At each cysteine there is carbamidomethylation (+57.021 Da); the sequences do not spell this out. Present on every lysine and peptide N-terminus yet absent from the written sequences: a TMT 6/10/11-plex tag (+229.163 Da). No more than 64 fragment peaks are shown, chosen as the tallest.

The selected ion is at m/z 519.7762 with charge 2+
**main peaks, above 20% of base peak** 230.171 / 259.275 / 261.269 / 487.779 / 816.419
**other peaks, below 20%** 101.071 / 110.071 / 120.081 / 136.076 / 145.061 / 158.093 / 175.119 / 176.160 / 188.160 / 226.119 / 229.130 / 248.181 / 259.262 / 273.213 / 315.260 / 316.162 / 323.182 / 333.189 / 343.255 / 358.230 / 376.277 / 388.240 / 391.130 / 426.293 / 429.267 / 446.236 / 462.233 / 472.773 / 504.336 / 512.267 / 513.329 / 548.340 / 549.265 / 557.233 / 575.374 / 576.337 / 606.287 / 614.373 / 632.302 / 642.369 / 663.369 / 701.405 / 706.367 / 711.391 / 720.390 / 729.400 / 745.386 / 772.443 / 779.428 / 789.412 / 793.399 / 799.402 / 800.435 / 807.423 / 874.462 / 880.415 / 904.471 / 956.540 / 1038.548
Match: LM[+15.9949]SESAR
Assignment confidence: 90%
Elemental formula: C39[13C]4H76N11[15N]O15S; Monoisotopic mass: 1037.5378 Da; Precursor mass error: +0.0 ppm; Share of listed intensity explained: 46%; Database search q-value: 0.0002; From protein: Succinate dehydrogenase flavoprotein subunit (sdhA, P08065); Protein positions: 248-254; Measured neutral mass: 1037.538 Da
Annotation: 175.119 y1+ | 333.189 y3+ | 462.233 y4+ | 549.265 y5+ | 343.255 b1+ | 706.367 b4+ | 793.399 b5+ | 158.093 y1-NH3+ | 229.130 y2-NH3+ | 316.162 y3-NH3+ | 632.302 y6-CH4SO+ | 426.293 b2-CH4SO+ | 513.329 b3-CH4SO+ | 642.369 b4-CH4SO+ | 729.400 b5-CH4SO+ | 800.435 b6-CH4SO+ | 315.260 a1+ | 487.779 prec-CH4SO++ | 1038.548 prec+ | 230.171 intact tag

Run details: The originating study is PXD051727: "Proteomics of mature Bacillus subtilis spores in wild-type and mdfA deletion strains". Organism: Bacillus subtilis PY79. Experimental condition: strain: PY79; material: mature spores; extract: high pH reversed-phase peptide fraction; fraction: 1. enzyme=trypsin. Acquisition was done on Orbitrap Fusion.